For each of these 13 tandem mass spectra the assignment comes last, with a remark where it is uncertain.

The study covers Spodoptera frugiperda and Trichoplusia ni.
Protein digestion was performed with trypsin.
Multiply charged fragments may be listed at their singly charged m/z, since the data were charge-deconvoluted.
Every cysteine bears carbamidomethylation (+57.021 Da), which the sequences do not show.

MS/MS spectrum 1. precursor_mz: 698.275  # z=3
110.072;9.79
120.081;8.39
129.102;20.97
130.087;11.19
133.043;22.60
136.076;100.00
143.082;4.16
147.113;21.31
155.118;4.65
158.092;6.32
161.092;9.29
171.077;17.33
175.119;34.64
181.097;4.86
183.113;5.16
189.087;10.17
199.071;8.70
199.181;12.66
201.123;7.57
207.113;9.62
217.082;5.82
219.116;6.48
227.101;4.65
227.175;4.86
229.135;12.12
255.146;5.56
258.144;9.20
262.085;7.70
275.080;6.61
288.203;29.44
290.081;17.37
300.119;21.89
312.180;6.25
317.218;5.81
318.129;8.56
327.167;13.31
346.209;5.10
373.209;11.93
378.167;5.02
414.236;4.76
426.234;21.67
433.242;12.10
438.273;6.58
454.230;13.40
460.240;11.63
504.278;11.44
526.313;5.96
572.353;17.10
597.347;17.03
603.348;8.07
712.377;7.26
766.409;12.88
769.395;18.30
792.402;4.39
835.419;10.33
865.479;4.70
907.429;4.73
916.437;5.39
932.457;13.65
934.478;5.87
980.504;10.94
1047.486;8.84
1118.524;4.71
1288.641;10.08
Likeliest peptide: GGYCEMCN[Deamidated]ADYGDATLHR as its M+2 isotope
Est. probability: 85%
Runners-up: none close
Matched peaks:
110.07  immonium H
133.04  immonium C(cam)
136.08  immonium Y
158.09  y1-NH3
175.12  y1
255.15  y4-NH3++
312.18  y2
526.31  y4
597.35  y5
712.38  y6
769.40  y7
932.46  y8
1047.49  y9
1118.52  y10

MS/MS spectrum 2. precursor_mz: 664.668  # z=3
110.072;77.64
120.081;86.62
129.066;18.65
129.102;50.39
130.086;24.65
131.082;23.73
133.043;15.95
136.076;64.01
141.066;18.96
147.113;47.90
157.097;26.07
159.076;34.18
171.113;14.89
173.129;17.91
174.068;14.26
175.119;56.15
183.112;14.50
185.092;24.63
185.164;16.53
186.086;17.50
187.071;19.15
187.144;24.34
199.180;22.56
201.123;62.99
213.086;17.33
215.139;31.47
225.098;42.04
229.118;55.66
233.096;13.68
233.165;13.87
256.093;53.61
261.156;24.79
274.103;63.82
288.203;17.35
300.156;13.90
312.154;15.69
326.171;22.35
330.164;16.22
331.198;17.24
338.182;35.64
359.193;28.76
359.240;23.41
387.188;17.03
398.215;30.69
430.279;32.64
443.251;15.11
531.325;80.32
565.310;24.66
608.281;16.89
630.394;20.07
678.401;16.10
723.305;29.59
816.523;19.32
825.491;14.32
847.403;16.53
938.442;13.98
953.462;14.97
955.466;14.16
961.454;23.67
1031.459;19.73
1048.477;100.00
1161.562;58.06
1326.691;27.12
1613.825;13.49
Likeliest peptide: ASDIVETLISNSNTFHNK as its M+2 isotope
Est. probability: 99%
Runners-up: none close
Matched peaks:
110.07  immonium H
120.08  immonium F
129.10  y1-H2O
130.09  y1-NH3
131.08  y2++
141.07  b2-H2O
147.11  y1
159.08  b2
256.09  b3-H2O
261.16  y2
274.10  b3
312.15  int(VET-H2O)
330.16  int(VET)
359.19  a4
387.19  b4
398.22  y3
443.25  int(IVET)
847.40  y7
961.45  y8
1031.46  y9-NH3
1048.48  y9
1161.56  y10

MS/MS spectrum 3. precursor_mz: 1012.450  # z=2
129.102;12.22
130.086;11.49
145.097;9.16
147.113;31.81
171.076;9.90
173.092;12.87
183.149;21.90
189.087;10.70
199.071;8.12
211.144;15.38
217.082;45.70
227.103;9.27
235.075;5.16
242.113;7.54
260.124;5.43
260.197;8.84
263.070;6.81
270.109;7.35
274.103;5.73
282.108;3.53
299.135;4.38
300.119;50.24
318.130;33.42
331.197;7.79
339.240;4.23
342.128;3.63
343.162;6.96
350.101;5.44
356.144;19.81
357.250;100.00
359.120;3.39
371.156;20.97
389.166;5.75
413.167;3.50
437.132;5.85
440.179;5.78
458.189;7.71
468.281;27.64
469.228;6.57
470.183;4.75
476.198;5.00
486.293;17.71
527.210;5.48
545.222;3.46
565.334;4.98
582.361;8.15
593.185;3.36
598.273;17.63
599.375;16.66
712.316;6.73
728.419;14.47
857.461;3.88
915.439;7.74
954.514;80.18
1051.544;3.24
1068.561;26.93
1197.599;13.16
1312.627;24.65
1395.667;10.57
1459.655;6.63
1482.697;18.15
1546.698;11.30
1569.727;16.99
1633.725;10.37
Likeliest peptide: TDTASSM[Oxidation]DENPEELEPIK as its M+2 isotope
Est. probability: 99%
Runners-up: none close
Matched peaks:
129.10  y1-H2O
130.09  y1-NH3
145.10  int(TA-CO)
147.11  y1
173.09  int(TA)
183.15  int(PI-CO)
189.09  a2
199.07  b2-H2O
211.14  int(PI)
217.08  b2
227.10  int(PE)
235.08  int(SM[Oxidation])
242.11  int(TAS-H2O)
260.12  int(TAS)
260.20  y2
263.07  int(M[Oxidation]D)
300.12  b3-H2O
318.13  b3
339.24  y3-H2O
350.10  int(SM[Oxidation]D)
356.14  int(PEE)
357.25  y3
359.12  int(DEN)
371.16  b4-H2O
389.17  b4
437.13  int(SSM[Oxidation]D)
458.19  b5-H2O
468.28  y4-H2O
469.23  int(PEEL)
476.20  b5
486.29  y4
545.22  b6-H2O
598.27  int(PEELE)
599.38  y5
728.42  y6
857.46  y7
954.51  y8
1068.56  y9
1197.60  y10
1312.63  y11
1395.67  y12-CH4SO
1459.66  y12
1482.70  y13-CH4SO
1546.70  y13
1569.73  y14-CH4SO
1633.73  y14

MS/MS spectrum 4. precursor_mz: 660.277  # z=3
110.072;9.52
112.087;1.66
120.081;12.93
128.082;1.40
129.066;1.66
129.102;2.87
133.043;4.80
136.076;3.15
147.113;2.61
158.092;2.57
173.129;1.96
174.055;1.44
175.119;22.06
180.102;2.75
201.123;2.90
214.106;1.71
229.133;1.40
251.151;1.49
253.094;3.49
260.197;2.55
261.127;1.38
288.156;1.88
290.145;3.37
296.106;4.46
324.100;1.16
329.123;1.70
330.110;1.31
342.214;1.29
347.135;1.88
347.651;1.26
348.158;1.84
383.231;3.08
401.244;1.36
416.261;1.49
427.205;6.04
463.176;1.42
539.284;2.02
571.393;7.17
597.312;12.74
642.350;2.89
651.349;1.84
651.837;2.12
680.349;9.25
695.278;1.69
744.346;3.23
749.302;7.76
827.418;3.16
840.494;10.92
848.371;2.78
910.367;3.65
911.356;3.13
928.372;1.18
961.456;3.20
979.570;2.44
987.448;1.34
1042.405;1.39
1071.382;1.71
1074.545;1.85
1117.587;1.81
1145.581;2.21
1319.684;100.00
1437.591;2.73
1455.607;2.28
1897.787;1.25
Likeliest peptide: QW[Dioxidation]IHDTDCFM[Oxidation]GLHDR
Est. probability: 90%
Runners-up: none close
Matched peaks:
110.07  immonium H
112.09  immonium R-NH3
120.08  immonium F
133.04  immonium C(cam)
158.09  y1-NH3
175.12  y1
214.11  y3++
290.15  y2
329.12  b2-H2O
330.11  b2-NH3
347.14  b2
347.65  b5-H2O++
427.21  y3
597.31  y5
680.35  y6-CH4SO
695.28  b5-NH3
744.35  y6
827.42  y7-CH4SO
910.37  b7-H2O
911.36  b7-NH3
928.37  b7
987.45  y8-CH4SO
1071.38  b8-NH3
1455.61  y12-CH4SO

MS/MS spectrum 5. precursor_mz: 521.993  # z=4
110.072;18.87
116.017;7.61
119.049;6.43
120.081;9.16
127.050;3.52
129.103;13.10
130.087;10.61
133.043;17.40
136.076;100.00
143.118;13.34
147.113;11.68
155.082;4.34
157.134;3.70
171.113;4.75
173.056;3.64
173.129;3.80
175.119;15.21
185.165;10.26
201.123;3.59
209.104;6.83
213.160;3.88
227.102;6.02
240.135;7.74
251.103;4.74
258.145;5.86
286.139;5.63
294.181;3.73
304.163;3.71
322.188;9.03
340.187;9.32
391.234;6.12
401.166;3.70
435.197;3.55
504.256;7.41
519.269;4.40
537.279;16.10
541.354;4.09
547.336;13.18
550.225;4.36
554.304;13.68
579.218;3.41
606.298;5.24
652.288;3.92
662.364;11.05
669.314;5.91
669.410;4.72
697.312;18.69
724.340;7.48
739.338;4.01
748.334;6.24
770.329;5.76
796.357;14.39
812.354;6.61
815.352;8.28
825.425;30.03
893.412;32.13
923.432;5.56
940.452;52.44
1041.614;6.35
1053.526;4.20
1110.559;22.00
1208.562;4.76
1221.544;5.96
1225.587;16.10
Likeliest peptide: LAHTNCYN[Deamidated]GIDYDRPFK
Est. probability: 90%
Runners-up: none close
Matched peaks:
110.07  immonium H
120.08  immonium F
129.10  y1-H2O
130.09  y1-NH3
133.04  immonium C(cam)
136.08  immonium Y
143.12  int(GI-CO)
147.11  y1
157.13  a2
171.11  int(GI)
173.06  int(N[Deamidated]G)
209.10  int(AH)
286.14  int(N[Deamidated]GI)
294.18  y2
322.19  b3
391.23  y3
401.17  int(N[Deamidated]GID)
435.20  int(YDR)
519.27  b5-H2O
537.28  b5
547.34  y4
550.23  int(DYDR)
662.36  y5
669.31  a6
697.31  b6
825.43  y6
923.43  y7-NH3
940.45  y7
1110.56  y9
1208.56  y10-NH3
1225.59  y10

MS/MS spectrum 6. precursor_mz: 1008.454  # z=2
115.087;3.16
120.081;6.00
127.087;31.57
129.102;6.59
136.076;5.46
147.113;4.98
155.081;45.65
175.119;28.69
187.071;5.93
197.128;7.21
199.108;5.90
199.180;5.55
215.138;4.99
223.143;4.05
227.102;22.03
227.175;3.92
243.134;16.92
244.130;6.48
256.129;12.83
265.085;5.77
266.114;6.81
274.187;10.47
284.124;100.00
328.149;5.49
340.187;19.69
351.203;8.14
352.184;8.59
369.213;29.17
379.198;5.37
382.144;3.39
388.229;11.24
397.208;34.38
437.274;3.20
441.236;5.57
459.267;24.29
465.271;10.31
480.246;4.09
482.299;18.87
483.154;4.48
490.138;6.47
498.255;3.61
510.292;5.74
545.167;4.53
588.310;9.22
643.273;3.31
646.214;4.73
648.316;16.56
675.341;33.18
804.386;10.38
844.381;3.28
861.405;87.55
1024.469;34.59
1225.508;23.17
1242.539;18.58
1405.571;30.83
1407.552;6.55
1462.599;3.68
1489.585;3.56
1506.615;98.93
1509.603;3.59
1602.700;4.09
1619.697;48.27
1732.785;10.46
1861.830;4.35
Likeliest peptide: GPELLT[Phospho]MWFGESEANVR
Est. probability: 25%
Runners-up: none close
Matched peaks:
120.08  immonium F
127.09  a2
155.08  b2
175.12  y1
187.07  int(GE)
199.11  int(PE-CO)
199.18  int(LL-CO)
215.14  int(EL-CO)
227.10  int(PE)
227.18  int(LL)
243.13  int(EL)
256.13  a3
266.11  b3-H2O
274.19  y2
284.12  b3
340.19  int(PEL)
369.21  a4
379.20  b4-H2O
388.23  y3
397.21  b4
459.27  y4
482.30  a5
510.29  b5
588.31  y5
675.34  y6
804.39  y7
844.38  y8-NH3
861.41  y8
1489.59  y12-NH3
1506.62  y12
1619.70  y13
1732.79  y14
1861.83  y15

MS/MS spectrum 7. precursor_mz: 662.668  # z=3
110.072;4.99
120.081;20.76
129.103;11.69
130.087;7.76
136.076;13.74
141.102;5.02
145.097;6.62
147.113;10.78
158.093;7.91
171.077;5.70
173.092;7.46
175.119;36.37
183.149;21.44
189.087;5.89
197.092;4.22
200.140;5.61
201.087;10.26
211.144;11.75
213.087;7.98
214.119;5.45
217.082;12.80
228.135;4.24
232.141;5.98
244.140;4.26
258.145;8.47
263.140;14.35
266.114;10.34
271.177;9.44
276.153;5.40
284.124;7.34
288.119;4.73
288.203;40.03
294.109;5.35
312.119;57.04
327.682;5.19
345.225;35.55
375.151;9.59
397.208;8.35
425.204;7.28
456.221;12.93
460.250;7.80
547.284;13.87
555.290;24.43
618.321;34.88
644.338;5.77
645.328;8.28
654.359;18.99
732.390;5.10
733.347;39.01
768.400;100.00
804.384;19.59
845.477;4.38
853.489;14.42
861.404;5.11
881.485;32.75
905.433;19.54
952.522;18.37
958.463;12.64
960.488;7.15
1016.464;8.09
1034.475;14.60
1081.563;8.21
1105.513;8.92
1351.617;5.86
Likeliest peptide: SRPDVVNIAETADASDLGR
Est. probability: 99%
Runners-up: none close
Matched peaks:
145.10  int(TA-CO)
158.09  y1-NH3
173.09  int(TA)
175.12  y1
200.14  int(NI-CO)
201.09  int(AE)
213.09  int(PD)
214.12  int(VN)
228.14  int(NI)
232.14  y2
244.14  b2
288.12  int(TAD)
327.68  b6++
345.23  y3
456.22  b4
460.25  y4
547.28  y5
555.29  b5
618.32  y6
654.36  b6
733.35  y7
768.40  b7
804.38  y8
853.49  a8
881.49  b8
905.43  y9
952.52  b9
1016.46  y10-H2O
1034.48  y10
1081.56  b10
1105.51  y11

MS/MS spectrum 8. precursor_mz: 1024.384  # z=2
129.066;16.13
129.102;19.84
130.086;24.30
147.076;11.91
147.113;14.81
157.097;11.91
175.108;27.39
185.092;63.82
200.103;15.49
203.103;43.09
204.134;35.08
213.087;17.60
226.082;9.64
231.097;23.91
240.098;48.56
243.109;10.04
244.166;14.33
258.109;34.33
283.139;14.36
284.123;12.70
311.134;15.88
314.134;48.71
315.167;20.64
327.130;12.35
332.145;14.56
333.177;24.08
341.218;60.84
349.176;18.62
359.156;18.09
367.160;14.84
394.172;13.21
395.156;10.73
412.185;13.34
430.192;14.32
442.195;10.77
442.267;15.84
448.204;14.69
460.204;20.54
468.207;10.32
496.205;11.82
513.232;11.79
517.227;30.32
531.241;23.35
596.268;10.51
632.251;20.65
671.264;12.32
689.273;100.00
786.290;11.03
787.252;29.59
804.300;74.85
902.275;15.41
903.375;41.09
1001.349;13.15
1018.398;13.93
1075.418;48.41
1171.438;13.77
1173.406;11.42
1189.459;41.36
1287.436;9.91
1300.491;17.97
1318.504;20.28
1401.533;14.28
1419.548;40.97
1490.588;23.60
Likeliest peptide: TTEQATENGDVDGDS[Phospho]DEGK
Est. probability: 98%
Runners-up: none close
Matched peaks:
129.10  y1-H2O
130.09  y1-NH3
147.11  y1
175.11  a2
185.09  b2-H2O
200.10  int(QA)
203.10  b2
204.13  y2
213.09  int(TE-H2O)
231.10  int(TE)
240.10  int(EQ-H2O)
258.11  int(EQ)
314.13  b3-H2O
315.17  y3-H2O
332.15  b3
333.18  y3
359.16  int(TEQ)
430.19  y4-H2O
442.20  b4-H2O
448.20  y4
460.20  b4
513.23  b5-H2O
517.23  y5-H3PO4
531.24  b5
632.25  y6-H3PO4
689.27  y7-H3PO4
787.25  y7
804.30  y8-H3PO4
902.28  y8
903.38  y9-H3PO4
1001.35  y9
1018.40  y10-H3PO4
1075.42  y11-H3PO4
1189.46  y12-H3PO4
1287.44  y12
1318.50  y13-H3PO4
1419.55  y14-H3PO4
1490.59  y15-H3PO4

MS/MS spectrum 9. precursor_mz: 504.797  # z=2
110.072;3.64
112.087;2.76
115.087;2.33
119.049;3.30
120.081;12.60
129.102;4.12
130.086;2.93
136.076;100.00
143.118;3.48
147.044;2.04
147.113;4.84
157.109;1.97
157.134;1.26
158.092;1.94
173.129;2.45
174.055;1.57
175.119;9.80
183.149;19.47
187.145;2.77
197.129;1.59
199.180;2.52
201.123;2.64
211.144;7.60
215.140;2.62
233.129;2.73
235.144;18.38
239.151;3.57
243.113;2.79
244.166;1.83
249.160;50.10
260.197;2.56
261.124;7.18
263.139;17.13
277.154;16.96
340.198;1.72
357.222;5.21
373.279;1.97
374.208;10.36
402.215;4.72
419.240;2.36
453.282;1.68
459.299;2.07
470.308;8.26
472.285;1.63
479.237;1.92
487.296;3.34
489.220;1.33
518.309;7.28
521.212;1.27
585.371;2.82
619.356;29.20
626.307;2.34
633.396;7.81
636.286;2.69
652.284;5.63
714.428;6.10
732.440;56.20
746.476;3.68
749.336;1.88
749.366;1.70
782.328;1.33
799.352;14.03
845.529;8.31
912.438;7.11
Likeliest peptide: YLLTVRPF
Est. probability: 99%
Runners-up: none close
Matched peaks:
112.09  immonium R-NH3
120.08  immonium F
136.08  immonium Y
173.13  int(TV-CO)
187.15  int(LT-CO)
197.13  int(LT-H2O)
201.12  int(TV)
215.14  int(LT)
249.16  a2
263.14  y2
277.15  b2
357.22  int(TVR)
402.22  y3-NH3
419.24  y3
470.31  int(LTVR)
518.31  y4
619.36  y5
714.43  y6-H2O
732.44  y6
845.53  y7

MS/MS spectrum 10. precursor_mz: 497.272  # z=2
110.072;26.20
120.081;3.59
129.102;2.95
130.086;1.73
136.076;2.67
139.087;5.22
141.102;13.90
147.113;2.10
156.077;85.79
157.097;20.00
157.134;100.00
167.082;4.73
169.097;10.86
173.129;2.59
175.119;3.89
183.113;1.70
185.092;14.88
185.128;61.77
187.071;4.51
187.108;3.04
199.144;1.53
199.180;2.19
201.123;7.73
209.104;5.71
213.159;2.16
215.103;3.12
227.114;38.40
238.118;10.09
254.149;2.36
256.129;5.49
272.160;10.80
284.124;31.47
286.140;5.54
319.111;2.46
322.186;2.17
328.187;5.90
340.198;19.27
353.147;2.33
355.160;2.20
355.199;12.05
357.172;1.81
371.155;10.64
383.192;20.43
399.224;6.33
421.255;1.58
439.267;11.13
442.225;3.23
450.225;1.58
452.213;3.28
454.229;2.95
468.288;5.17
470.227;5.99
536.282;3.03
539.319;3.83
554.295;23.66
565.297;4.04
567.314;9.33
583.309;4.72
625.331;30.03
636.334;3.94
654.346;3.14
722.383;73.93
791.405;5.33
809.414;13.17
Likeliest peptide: ALSPADVLAH
Est. probability: 99%
Runners-up: none close
Matched peaks:
110.07  immonium H
141.10  int(PA-CO)
156.08  y1
157.10  int(SP-CO)
157.13  a2
167.08  int(SP-H2O)
169.10  int(PA)
173.13  int(LS-CO)
183.11  int(LS-H2O)
185.09  int(SP)
185.13  b2
187.07  int(AD)
187.11  int(DV-CO)
201.12  int(LS)
209.10  y2-H2O
213.16  int(VL)
215.10  int(DV)
227.11  y2
238.12  int(SPA-H2O)
254.15  b3-H2O
256.13  int(SPA)
272.16  b3
284.12  int(PAD)
286.14  int(ADV)
322.19  y3-H2O
328.19  int(DVL)
340.20  y3
371.16  int(SPAD)
383.19  int(PADV)
399.22  int(ADVL)
421.26  y4-H2O
439.27  y4
536.28  y5-H2O
554.30  y5
567.31  int(PADVLA)
625.33  y6
636.33  b7-H2O
654.35  b7
722.38  y7
791.41  y8-H2O
809.41  y8

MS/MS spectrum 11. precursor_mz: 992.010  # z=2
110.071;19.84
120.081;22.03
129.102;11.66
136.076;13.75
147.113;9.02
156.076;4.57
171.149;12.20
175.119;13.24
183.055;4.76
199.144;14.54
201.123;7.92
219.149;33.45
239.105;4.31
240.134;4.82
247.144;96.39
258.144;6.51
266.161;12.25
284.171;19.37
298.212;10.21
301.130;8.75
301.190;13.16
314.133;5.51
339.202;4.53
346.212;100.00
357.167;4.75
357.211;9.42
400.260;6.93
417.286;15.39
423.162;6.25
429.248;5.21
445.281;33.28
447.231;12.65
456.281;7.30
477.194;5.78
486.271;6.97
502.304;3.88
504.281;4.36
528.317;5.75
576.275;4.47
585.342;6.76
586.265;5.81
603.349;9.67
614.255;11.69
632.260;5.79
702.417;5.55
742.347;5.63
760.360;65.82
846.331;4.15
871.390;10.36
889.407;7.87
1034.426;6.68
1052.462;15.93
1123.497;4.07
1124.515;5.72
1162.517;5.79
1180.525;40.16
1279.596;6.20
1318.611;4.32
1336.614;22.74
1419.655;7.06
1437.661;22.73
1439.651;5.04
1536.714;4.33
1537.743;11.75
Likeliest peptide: VFVVVTGVGAYEPSEYHK as its M+2 isotope
Est. probability: 99%
Runners-up: none close
Matched peaks:
110.07  immonium H
120.08  immonium F
129.10  y1-H2O
136.08  immonium Y
147.11  y1
171.15  int(VV-CO)
199.14  int(VV)
201.12  int(VT)
219.15  a2
240.13  int(VTG-H2O)
247.14  b2
258.14  int(VTG)
266.16  y2-H2O
284.17  y2
298.21  int(VVV)
301.13  int(YH)
314.13  int(EPS)
346.21  b3
357.21  int(VVTG)
417.29  a4
445.28  b4
447.23  y3
477.19  int(YEPS)
576.28  y4
614.26  int(PSEYH)
702.42  b7
742.35  y6-H2O
760.36  y6
871.39  y7-H2O
889.41  y7
1052.46  y8
1123.50  y9
1162.52  y10-H2O
1180.53  y10
1279.60  y11
1318.61  y12-H2O
1336.61  y12
1419.66  y13-H2O
1437.66  y13

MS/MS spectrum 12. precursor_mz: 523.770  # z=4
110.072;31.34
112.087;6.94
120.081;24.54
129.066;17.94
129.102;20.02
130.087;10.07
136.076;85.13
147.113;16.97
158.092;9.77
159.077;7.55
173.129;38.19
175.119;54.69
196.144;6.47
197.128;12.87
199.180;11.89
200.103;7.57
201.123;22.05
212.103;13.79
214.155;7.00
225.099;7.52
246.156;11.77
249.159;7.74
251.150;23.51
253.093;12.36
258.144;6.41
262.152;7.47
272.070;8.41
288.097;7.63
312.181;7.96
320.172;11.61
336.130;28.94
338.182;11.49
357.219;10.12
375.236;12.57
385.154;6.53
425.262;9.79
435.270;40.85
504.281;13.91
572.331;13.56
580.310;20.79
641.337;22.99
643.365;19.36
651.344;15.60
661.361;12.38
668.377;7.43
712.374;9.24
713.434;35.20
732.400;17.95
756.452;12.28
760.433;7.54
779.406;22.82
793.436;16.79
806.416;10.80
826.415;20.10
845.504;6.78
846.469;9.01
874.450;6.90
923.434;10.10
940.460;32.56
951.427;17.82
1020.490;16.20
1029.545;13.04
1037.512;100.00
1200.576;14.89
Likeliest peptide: LHSLEAQIYPNNAHELSR
Est. probability: 99%
Runners-up: none close
Matched peaks:
110.07  immonium H
112.09  immonium R-NH3
136.08  immonium Y
158.09  y1-NH3
173.13  int(SL-CO)
175.12  y1
200.10  int(AQ)
201.12  int(SL)
212.10  int(PN)
225.10  int(HS)
251.15  b2
262.15  y2
320.17  b3-H2O
338.18  b3
375.24  y3
504.28  y4
580.31  b5
641.34  y5
651.34  b6
712.37  y6
779.41  b7
826.42  y7
923.43  y8-NH3
940.46  y8
1020.49  y9-NH3
1037.51  y9
1200.58  y10

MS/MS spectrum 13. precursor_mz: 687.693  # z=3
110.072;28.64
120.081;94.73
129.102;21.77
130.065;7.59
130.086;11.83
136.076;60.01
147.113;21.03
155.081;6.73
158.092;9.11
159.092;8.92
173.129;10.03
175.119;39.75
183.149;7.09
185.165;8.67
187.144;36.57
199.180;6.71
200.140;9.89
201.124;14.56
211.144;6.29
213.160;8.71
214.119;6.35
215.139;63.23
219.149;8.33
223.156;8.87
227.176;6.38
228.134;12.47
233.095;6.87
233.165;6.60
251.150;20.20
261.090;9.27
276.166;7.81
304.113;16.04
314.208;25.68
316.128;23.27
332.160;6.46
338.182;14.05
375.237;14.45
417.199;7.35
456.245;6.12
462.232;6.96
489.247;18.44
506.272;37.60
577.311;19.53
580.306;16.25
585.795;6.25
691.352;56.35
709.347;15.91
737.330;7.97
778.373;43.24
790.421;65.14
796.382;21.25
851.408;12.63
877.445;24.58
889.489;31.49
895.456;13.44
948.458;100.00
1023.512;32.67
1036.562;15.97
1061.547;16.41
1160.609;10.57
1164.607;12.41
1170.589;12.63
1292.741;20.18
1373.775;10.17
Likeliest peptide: HLSLEESVQFVVNAPYAR as its M+2 isotope
Est. probability: 99%
Runners-up: none close
Matched peaks:
110.07  immonium H
120.08  immonium F
136.08  immonium Y
158.09  y1-NH3
173.13  int(LS-CO)
175.12  y1
200.14  int(VQ-CO)
201.12  int(LS)
214.12  int(VN)
223.16  a2
228.13  int(VQ)
251.15  b2
314.21  int(LSL)
332.16  int(APY)
338.18  b3
462.23  int(SVQF)
489.25  y4-NH3
506.27  y4
577.31  y5
580.31  b5
585.80  b10++
691.35  y6
709.35  b6
778.37  b7-H2O
790.42  y7
796.38  b7
877.45  b8-H2O
889.49  y8
895.46  b8
1023.51  b9
1036.56  y9
1164.61  y10
1170.59  b10